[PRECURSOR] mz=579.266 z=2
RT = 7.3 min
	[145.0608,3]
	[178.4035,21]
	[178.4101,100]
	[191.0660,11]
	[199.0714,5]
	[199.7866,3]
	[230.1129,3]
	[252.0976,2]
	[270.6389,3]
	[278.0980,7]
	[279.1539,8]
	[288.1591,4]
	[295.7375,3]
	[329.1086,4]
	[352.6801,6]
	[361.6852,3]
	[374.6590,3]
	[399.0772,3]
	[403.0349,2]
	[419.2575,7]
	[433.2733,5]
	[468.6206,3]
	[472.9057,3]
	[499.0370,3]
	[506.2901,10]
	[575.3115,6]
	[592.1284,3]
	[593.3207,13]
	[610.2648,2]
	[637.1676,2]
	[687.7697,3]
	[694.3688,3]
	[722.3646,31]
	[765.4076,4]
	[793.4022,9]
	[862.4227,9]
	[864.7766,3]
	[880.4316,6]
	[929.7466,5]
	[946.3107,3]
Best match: (+304.21)-NSSEASSGD (0.99)
PTMs: a TMTpro tag on the N-terminus
Explained intensity: 35%
Cleavages seen: 7 of 8
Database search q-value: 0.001
Ions assigned:
191.0660 → y2
278.0980 → y3
419.2575 → b1
506.2901 → b2
593.3207 → b3
722.3646 → b4
793.4022 → b5
880.4316 → b6
575.3115 → b3-H2O
862.4227 → b6-H2O
694.3688 → a4
765.4076 → a5

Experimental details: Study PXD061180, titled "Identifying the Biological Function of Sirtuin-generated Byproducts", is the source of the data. Species: Homo sapiens. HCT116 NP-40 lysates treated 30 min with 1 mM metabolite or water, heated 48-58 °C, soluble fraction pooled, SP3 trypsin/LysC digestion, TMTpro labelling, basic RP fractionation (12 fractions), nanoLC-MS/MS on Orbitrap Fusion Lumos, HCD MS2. Sample details: strain: HCT116; material: cell lysate; extract: soluble fraction after 48-58 °C heat gradient; multiplexed treatments: water control, O-acetyl-ADP-ribose, ADP-ribose, nicotinamide, NAD, AMP (1 mM each). Proteins were subjected to digestion with trypsin. Instrument: Orbitrap Fusion Lumos, HCD.